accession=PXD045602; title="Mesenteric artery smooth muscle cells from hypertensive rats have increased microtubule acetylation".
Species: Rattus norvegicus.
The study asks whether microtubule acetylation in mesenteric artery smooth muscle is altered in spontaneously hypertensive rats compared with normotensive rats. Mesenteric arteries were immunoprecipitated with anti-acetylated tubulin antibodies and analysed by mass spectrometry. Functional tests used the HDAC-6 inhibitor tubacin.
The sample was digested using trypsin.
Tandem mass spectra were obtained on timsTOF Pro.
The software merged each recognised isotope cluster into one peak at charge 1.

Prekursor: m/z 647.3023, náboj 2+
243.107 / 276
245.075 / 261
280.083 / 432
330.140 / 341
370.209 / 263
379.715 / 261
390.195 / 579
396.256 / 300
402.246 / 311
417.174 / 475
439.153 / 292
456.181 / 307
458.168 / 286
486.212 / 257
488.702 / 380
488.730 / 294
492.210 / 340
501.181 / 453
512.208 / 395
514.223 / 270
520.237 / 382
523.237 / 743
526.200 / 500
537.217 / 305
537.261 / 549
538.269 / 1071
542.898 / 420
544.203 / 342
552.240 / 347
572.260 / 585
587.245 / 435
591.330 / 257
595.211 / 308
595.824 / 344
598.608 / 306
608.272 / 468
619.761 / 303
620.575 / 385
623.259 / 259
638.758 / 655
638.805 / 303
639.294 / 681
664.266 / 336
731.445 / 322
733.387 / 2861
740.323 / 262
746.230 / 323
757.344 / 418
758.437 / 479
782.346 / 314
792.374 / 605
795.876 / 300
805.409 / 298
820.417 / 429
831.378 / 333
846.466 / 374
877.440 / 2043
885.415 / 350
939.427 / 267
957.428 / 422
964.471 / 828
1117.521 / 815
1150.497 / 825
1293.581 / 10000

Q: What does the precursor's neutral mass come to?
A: Taking the proton mass 1.00728 off the m/z and then multiplying by 2 gives 1292.590 Da.

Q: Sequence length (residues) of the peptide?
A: Its length is 13 residues.

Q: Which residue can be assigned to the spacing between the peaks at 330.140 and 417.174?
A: Gap: 87.034 | Match: serine (S) | Residue mass: 87.032

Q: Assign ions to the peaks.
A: b4 at 330.140 | y3 at 390.195 | b5 at 417.174 | b6-H2O at 456.181 | y4-NH3 at 520.237 | y4 at 537.261 | b7-NH3 at 544.203 | y6 at 733.387 | b9-NH3 at 740.323 | b9 at 757.344 | y7 at 820.417 | y8 at 877.440 | y9 at 964.471 | y11-H2O at 1117.521

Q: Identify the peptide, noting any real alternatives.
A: TGGNSGSPVFNEK (99%)